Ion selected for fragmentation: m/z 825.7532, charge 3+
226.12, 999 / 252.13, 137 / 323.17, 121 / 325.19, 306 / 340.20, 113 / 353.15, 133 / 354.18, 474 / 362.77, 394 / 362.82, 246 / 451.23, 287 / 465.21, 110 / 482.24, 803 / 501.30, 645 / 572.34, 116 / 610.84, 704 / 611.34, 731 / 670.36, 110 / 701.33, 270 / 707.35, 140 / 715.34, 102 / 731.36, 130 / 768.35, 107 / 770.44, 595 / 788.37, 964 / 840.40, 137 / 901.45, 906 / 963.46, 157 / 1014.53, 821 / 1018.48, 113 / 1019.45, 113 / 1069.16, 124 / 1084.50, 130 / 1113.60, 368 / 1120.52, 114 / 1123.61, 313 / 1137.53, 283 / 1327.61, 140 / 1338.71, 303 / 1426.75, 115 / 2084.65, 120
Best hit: PQQQPQQQSSPQVIISNNNSPR [confident, 99%]
Mods: none; Explained intensity: 55%; Backbone bonds with an ion: 11 of 21; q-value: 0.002; Protein match: PH domain-containing protein DDB_G0275795 (DDB_G0275795, Q1ZXL0); Precursor neutral mass: 2474.238 Da; Specificity: one end was not made by the enzyme; Order taken from the database: P1-Q2, P5-Q6, P11-Q12, N17-R22
Marked peaks:
* 226.12 = b2
* 325.19 = int. PQV
* 354.18 = b3
* 451.23 = y8^2
* 465.21 = b4-17
* 482.24 = b4
* 701.33 = y6
* 707.35 = b6
* 788.37 = y7
* 901.45 = y8
* 963.46 = b8
* 1014.53 = y9
* 1113.60 = y10
* 1137.53 = b10
* 1338.71 = y12

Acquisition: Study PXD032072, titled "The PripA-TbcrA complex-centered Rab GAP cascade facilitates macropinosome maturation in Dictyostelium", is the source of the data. Source organism: Dictyostelium discoideum. The study identifies the PripA-TbcrA complex acting as a Rab GAP cascade during macropinosome maturation in Dictyostelium. Proteins bound to PripA-GFP were pulled down with anti-GFP beads, separated by SDS-PAGE, and each lane was cut into three slices for LC-MS/MS. Digestion was done with trypsin. For these measurements the instrument was Q Exactive and fragmentation was done by HCD.